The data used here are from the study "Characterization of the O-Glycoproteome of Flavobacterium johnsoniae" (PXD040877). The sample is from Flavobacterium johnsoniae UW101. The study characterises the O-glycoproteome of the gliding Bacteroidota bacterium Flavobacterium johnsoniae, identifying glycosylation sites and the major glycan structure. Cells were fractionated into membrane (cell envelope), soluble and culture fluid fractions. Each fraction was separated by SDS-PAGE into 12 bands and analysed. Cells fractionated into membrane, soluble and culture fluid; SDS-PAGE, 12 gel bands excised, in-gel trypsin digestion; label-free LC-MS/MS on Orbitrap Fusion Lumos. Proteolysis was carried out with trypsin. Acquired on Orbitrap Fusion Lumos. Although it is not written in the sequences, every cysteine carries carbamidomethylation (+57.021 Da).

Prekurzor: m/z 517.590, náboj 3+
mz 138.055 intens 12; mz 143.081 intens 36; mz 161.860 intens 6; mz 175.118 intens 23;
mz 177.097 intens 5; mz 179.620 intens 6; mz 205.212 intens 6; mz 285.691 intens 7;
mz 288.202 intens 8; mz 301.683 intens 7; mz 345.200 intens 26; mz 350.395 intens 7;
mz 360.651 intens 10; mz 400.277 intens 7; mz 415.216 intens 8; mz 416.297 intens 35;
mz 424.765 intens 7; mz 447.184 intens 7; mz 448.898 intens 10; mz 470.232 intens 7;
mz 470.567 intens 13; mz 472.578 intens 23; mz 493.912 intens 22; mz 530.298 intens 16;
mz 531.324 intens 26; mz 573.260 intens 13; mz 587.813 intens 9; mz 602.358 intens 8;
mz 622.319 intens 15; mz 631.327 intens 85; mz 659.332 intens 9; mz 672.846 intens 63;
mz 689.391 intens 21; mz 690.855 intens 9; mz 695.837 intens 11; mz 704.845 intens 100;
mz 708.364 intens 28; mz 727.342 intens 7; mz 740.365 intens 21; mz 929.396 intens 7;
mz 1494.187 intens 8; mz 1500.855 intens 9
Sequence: AAM(+15.99)SDRVDSADKLR
Conf.: 0.99
Mods: oxidation on M3
Chemical formula: C61H107N21O24S
Theoretical neutral mass: 1549.7519 Da
Cleavages seen: 11 of 13
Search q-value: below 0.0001
Source protein: Uncharacterized protein (Fjoh_2926, A5FFS7)
Protein's organism: Flavobacterium johnsoniae
Neutral mass: 1549.748 Da
Interpreted peaks: 143.081 -> b2, 175.118 -> y1, 288.202 -> y2, 301.683 -> y5²⁺, 345.200 -> y6²⁺, 416.297 -> y3, 470.232 -> y12³⁺, 493.912 -> y13³⁺, 530.298 -> y9²⁺, 531.324 -> y4, 587.813 -> y10²⁺, 602.358 -> y5, 622.319 -> y11-H2O²⁺, 631.327 -> y11²⁺, 672.846 -> y12-CH4SO²⁺, 689.391 -> y6, 695.837 -> y12-H2O²⁺, 704.845 -> y12²⁺, 708.364 -> y13-CH4SO²⁺, 740.365 -> y13²⁺